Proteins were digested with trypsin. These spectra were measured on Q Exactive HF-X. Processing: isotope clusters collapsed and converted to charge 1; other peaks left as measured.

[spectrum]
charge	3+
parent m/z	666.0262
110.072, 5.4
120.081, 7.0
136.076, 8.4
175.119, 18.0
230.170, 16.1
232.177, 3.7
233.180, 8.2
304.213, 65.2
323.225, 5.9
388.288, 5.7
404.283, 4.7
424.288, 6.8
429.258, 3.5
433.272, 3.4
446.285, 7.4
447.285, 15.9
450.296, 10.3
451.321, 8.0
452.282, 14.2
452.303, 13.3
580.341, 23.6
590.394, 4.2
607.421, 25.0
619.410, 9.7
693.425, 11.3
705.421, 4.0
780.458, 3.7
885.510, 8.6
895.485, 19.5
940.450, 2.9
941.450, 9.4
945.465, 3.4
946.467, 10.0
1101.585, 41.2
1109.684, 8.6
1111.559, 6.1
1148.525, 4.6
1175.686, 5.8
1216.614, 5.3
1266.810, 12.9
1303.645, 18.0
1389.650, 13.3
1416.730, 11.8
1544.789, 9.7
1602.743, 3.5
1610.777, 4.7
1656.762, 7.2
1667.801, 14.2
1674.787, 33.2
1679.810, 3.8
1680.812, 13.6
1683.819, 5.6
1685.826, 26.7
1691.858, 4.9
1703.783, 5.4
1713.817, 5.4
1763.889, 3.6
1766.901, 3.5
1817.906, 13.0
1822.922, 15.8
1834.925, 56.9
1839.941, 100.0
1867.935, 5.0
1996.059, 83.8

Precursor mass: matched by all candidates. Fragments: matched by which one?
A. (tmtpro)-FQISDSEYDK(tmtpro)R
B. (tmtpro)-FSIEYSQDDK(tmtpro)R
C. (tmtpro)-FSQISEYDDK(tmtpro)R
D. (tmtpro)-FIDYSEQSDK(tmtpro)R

A = (tmtpro)-FQISDSEYDK(tmtpro)R. b and y ions matched to peaks: 16 for A, 6 for B, 8 for C and 6 for D.

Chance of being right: 99%
Fragment annotation: 175.119: y1+ | 607.421: y2+ | 304.213: y2++ | 885.510: y4+ | 1101.585: y6+ | 1216.614: y7+ | 1303.645: y8+ | 1416.730: y9+ | 1544.789: y10+ | 452.282: b1+ | 580.341: b2+ | 693.425: b3+ | 780.458: b4+ | 895.485: b5+ | 1111.559: b7+ | 1389.650: b9+ | 590.394: y2-NH3+ | 705.421: y3-NH3+ | 424.288: a1+ | 1996.059: parent+ | 120.081: F immonium | 136.076: Y immonium